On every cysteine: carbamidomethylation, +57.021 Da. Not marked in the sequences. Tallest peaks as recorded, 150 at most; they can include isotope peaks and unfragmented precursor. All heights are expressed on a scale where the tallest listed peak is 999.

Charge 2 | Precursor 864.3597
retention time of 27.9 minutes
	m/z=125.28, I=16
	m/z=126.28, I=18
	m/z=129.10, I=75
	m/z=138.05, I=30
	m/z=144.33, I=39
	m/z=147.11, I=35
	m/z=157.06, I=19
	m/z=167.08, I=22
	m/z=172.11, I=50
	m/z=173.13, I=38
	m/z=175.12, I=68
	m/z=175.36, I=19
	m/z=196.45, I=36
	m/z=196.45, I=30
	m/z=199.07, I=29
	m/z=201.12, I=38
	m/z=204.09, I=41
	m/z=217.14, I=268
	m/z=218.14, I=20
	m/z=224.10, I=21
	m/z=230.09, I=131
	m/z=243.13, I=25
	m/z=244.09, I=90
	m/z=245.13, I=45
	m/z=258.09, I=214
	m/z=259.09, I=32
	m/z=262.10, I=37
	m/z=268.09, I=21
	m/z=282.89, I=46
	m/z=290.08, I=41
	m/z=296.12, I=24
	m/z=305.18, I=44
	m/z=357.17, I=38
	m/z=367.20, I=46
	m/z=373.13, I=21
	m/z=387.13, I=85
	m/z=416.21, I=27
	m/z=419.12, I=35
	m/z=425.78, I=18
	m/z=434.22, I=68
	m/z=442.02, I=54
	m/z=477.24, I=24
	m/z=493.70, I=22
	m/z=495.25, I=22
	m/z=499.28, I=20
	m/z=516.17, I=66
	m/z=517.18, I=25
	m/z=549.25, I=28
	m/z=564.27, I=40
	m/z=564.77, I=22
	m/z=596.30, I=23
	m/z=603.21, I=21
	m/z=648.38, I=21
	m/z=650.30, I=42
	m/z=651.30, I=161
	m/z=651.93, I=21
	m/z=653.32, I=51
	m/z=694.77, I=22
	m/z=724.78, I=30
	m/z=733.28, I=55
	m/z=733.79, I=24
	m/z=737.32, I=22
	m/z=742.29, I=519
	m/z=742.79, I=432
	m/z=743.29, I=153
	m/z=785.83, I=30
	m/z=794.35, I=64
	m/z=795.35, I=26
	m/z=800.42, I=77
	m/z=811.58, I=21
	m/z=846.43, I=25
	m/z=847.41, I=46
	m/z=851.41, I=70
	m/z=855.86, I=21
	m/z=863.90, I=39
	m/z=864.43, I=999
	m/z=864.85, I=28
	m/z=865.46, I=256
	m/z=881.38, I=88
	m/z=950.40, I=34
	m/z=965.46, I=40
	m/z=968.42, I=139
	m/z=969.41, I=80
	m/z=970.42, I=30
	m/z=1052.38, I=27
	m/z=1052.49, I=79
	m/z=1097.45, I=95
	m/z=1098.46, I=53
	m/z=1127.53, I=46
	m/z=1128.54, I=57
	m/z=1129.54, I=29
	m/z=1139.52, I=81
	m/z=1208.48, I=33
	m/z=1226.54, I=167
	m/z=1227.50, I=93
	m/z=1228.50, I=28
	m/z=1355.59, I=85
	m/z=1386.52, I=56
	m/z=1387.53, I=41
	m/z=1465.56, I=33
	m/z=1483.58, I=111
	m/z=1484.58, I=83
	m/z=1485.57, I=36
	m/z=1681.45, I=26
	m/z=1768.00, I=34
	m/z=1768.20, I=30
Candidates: {"MIPCEESSGSTDEGTK": "high"}
Monoisotopic mass: 1726.7026 Da
Intensity explained: 42%
Source protein: Poly [ADP-ribose] polymerase (A0A671UNU5)
Protein positions: 204-219
Fragment matches: 742.29 [y14²⁺]; 742.79 [y14²⁺ iso1]; 217.14 [a2]; 743.29 [y14²⁺ iso2]; 968.42 [y10]; 1483.58 [y14]; 1097.45 [y11]; 881.38 [y9]; 387.13 [int. PCE]; 1484.58 [y14 iso1]; 969.41 [y10 iso1]; 129.10 [y1-H2O]; 434.22 [y4]; 516.17 [int. PCEE]; 794.35 [y8]; 1386.52 [y13]; 733.28 [y14-H2O²⁺]; 1098.46 [y11 iso1]; 245.13 [b2]; 305.18 [y3]; 650.30 [y6]; 1387.53 [y13 iso1]; 1485.57 [y14 iso2]; 147.11 [y1]; 419.12 [int. CEE]; 950.40 [y10-H2O]; 1208.48 [y12-H2O]; 1465.56 [y14-H2O]; 970.42 [y10 iso2]; 549.25 [y5]; 416.21 [y4-H2O]; 795.35 [y8 iso1]; 517.18 [int. PCEE iso1]; 733.79 [y14-H2O²⁺ iso1]; 737.32 [y7]; 603.21 [int. PCEES]; 218.14 [a2 iso1]

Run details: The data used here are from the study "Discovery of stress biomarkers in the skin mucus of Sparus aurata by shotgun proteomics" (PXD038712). Species of origin: Sparus aurata. Sample conditions: material: skin mucus; treatment: hypoxia. Protease: trypsin. Mass spectrometer: Q Exactive.